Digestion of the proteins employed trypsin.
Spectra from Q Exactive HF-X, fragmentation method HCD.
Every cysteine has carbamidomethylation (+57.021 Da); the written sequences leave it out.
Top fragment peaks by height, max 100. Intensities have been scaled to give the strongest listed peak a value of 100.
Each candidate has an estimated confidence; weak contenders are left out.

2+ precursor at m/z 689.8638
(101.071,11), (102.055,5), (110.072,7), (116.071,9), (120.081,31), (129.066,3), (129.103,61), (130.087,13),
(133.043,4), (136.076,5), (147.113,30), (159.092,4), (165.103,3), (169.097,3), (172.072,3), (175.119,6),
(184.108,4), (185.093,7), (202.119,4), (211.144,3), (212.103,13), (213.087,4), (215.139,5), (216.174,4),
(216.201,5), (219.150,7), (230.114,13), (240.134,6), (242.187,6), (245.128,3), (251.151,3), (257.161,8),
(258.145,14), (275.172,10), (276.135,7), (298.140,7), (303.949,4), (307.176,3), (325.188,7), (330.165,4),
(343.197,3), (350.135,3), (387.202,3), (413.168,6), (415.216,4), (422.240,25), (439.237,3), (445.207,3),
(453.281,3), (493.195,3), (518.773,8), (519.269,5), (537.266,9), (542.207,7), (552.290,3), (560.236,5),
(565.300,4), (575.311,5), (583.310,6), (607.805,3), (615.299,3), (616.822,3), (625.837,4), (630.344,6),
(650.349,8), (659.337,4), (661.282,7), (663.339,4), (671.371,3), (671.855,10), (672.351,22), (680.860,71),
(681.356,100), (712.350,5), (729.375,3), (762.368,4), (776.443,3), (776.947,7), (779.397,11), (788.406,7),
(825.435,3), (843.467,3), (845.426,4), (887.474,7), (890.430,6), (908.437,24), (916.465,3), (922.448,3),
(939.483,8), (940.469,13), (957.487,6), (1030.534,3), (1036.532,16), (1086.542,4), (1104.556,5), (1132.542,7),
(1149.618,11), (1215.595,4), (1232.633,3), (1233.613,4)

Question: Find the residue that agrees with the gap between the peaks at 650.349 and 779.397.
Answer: The distance between the peaks is 129.048, which fits the residue mass of glutamate (E), 129.043.

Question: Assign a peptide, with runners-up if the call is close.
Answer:
* QTLKEELDFQK, probability 99%

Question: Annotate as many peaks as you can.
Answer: 101.071 is a1, 102.055 is Imm-E, 120.081 is Imm-F, 129.103 is y1-18, 130.087 is y1-17, 147.113 is y1, 202.119 is a2, 212.103 is b2-18, 213.087 is b2-17, 215.139 is TL internal, 230.114 is b2, 242.187 is LK internal, 257.161 is y2-18, 258.145 is y2-17, 275.172 is y2, 276.135 is FQ internal, 325.188 is b3-18, 343.197 is b3, 422.240 is y3, 453.281 is b4-18, 518.773 is y8^2+, 537.266 is y4, 575.311 is y9^2+, 583.310 is b5-17, 607.805 is b10-18^2+, 616.822 is b10^2+, 625.837 is y10^2+, 650.349 is y5, 680.860 is p-18^2+, 681.356 is p-17^2+, 712.350 is b6-17, 729.375 is b6, 762.368 is y6-17, 779.397 is y6, 825.435 is b7-17, 890.430 is y7-18, 908.437 is y7, 939.483 is b8-18, 940.469 is b8-17, 957.487 is b8, 1036.532 is y8, 1086.542 is b9-18, 1104.556 is b9, 1149.618 is y9, 1215.595 is b10-17, 1232.633 is b10

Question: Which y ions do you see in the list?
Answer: y1, y2, y3, y4, y5, y6, y7, y8, y9 and y10.

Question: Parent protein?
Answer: Prelamin-A/C (Lmna, P48678), residues 198 to 208.

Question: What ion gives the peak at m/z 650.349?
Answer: The m/z 650.349 peak is y5, meaning the last 5 residues (LDFQK), charge 1+.

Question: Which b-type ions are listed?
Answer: b2, b3, b6, b8, b9 and b10.